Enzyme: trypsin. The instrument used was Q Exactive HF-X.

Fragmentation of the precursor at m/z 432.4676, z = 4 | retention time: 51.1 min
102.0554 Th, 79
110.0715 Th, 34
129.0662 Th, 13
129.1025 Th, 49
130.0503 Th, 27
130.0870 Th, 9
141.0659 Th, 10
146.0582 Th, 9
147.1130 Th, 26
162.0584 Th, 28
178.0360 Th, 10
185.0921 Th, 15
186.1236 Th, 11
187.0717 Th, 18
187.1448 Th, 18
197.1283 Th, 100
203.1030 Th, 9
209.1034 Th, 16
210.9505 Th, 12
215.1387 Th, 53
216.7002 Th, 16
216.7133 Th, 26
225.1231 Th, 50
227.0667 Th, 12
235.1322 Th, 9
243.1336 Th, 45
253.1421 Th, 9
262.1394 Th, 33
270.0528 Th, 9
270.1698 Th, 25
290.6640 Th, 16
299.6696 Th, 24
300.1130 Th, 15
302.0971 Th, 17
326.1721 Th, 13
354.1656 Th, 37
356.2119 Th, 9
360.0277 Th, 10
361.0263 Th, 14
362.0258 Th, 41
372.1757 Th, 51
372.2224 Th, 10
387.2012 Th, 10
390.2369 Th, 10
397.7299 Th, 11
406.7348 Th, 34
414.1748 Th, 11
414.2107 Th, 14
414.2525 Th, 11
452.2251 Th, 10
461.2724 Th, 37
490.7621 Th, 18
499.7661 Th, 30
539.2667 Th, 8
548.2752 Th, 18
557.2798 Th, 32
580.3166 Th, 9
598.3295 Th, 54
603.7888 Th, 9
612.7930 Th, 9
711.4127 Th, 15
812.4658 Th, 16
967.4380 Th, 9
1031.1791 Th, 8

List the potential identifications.
EIELEDGETIHAKDK
Certainty: almost certain, 99%

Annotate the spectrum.
102.0554 (a1) | 598.3295 (y5) | 215.1387 (a2) | 372.1757 (b3) | 225.1231 (b2-H2O) | 129.1025 (y1-H2O) | 243.1336 (b2) | 354.1656 (b3-H2O) | 461.2724 (y4) | 110.0715 (imm(H)) | 406.7348 (y7²⁺) | 262.1394 (y2) | 557.2798 (y10²⁺) | 499.7661 (y9²⁺) | 147.1130 (y1) | 299.6696 (y5²⁺) | 187.0717 (internal-GE) | 490.7621 (y9-H2O²⁺) | 548.2752 (y10-H2O²⁺) | 302.0971 (internal-EDG) | 209.1034 (internal-HA) | 812.4658 (y7) | 290.6640 (y5-H2O²⁺) | 711.4127 (y6) | 397.7299 (y7-H2O²⁺) | 452.2251 (internal-HAKD) | 390.2369 (y3) | 372.2224 (y3-H2O) | 356.2119 (y6²⁺) | 580.3166 (y5-H2O) | 612.7930 (y11-H2O²⁺) | 130.0870 (y1-NH3)

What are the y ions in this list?
y1, y2, y3, y4, y5, y6, y7, y9 and y10.

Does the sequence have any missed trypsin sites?
Missed cleavages: 1; C-terminal to K13.